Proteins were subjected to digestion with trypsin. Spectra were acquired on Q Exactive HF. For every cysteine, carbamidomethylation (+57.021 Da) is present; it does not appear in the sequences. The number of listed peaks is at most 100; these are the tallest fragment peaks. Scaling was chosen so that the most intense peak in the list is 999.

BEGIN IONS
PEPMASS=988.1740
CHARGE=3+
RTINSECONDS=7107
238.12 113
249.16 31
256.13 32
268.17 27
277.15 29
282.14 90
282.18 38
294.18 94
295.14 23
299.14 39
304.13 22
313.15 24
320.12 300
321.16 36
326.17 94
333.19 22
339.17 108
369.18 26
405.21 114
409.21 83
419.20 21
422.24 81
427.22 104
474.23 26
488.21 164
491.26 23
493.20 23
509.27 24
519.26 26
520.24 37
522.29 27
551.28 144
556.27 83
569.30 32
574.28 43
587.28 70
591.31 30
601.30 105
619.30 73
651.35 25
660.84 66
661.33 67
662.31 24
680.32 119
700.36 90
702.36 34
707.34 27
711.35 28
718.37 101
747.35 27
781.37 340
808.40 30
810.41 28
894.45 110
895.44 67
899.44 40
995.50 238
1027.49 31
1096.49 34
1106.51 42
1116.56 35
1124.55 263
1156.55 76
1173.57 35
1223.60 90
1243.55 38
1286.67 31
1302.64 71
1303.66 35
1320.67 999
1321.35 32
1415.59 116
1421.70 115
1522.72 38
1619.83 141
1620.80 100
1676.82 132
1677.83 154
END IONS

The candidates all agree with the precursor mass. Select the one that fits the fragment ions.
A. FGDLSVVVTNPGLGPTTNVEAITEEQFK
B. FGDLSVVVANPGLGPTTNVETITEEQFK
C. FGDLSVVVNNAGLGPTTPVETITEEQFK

Best fit: C

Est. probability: 99%
Assigned peaks: 294.18 y2; 422.24 y3; 551.28 y4; 680.32 y5; 781.37 y6; 894.45 y7; 995.50 y8; 1124.55 y9; 1223.60 y10; 1320.67 y11; 660.84 y11++; 1421.70 y12; 711.35 y12++; 1619.83 y14; 810.41 y14++; 1676.82 y15; 320.12 b3; 520.24 b5; 619.30 b6; 718.37 b7; 1116.56 b11; 1173.57 b12; 1286.67 b13; 277.15 y2-NH3; 405.21 y3-NH3; 662.31 y5-H2O; 1302.64 y11-H2O; 1303.66 y11-NH3; 702.36 y12-H2O++; 601.30 b6-H2O; 700.36 b7-H2O; 1156.55 b12-NH3; 591.31 a6; 238.12 internal GPT-H2O; 256.13 internal GPT; 268.17 internal LGP; 326.17 internal PVE; 427.22 internal TPVE; 661.33 y11++ 13C; 1677.83 y15 13C